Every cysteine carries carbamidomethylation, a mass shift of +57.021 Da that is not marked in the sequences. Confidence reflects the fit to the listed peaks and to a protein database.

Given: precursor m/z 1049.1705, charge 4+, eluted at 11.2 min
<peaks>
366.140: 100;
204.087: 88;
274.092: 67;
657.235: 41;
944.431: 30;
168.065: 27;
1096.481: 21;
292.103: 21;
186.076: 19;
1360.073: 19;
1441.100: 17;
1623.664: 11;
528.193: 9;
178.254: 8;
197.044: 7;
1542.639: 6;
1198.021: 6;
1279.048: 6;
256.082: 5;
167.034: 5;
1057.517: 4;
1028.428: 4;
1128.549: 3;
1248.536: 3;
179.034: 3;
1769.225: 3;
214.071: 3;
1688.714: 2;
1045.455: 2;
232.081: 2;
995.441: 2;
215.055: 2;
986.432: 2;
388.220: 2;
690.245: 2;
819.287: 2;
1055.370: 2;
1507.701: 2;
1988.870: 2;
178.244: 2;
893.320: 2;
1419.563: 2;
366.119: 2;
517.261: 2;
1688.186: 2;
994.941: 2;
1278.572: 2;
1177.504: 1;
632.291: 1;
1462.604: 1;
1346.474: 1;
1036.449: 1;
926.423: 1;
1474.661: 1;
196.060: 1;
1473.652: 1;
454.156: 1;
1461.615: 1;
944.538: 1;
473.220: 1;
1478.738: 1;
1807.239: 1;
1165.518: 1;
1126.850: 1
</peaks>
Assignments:
| m/z | ion |
|---|---|
| 388.220 | y4 |
| 517.261 | y5 +E |
| 632.291 | y6 +D |
| 944.431 | y9 +PSQ |
| 1057.517 | y10 +L |
| 1128.549 | y11 +A |
| 1473.652 | y14 +GCQ |
| 1045.455 | b9 |
| 926.423 | y9-H2O |
| 1028.428 | b9-NH3 |
| 168.065 | ox HexNAc-2H2O |
| 186.076 | ox HexNAc-H2O |
| 204.087 | ox HexNAc |
| 274.092 | ox NeuAc-H2O |
| 292.103 | ox NeuAc |
| 366.140 | ox HexHexNAc |
| 528.193 | ox Hex2HexNAc |
| 657.235 | ox HexHexNAcNeuAc |
| 994.941 | Y0²⁺ |
| 1096.481 | Y1²⁺ |
| 1198.021 | Y2²⁺ |
| 1279.048 | Y3²⁺ |
| 1360.073 | Y4²⁺ |
| 1441.100 | Y5²⁺ |
| 1988.870 | Y0 |
| 473.220 | internal-CQAL |
| 995.441 | Y0²⁺ 13C |
| 1474.661 | y14 13C |
Ranking:
  WN[Glycan:HexNAc4Hex5NeuAc2]NTGCQALPSQDEGPSK (90%)
Modifications: an N-glycan of composition HexNAc4Hex5NeuAc2 on N2
Formula: C166H261N31O92S
Observed mass: 4192.653 Da

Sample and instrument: This sample is of Homo sapiens origin. Protease for the digest: trypsin. The instrument in this experiment was Orbitrap Fusion Lumos; ions were fragmented by HCD.